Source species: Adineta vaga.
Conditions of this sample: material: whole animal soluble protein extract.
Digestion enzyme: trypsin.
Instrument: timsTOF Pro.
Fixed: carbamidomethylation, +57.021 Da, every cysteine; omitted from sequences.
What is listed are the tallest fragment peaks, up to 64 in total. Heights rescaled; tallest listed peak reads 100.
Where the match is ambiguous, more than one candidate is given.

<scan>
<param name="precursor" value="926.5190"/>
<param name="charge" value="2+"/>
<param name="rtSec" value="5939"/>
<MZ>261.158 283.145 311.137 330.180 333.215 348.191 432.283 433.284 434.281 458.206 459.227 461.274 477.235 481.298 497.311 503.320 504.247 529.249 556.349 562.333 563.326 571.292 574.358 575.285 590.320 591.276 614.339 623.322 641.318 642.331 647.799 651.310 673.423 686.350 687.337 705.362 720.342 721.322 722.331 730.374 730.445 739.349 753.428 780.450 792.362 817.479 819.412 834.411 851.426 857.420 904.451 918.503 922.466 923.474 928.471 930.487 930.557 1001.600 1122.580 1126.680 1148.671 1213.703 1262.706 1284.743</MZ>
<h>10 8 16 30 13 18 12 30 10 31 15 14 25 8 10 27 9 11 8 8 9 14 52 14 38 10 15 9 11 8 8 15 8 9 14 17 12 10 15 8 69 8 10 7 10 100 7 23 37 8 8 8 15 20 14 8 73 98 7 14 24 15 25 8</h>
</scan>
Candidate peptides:
- LSFIENFALSGVAAVVSK [65%]
- LSFLENFALSGVAAVVSK [30%]
Mass alone cannot separate the I and L versions.
Fragment ions (first sequence):
internal FI: 261.158
b3-H2O: 330.180
y3: 333.215
b3: 348.191
y4: 432.283
a4: 433.284
b4: 461.274
internal SFIE: 477.235
y5: 503.320
internal FIEN: 504.247
y6-H2O: 556.349
y6: 574.358
b5: 590.320
y7: 673.423
b6-H2O: 686.350
b6-NH3: 687.337
y8: 730.445
y9: 817.479
b7-NH3: 834.411
b7: 851.426
b8-H2O: 904.451
b8: 922.466
y10: 930.557
y11: 1001.600
b10: 1122.580
y12: 1148.671
y13: 1262.706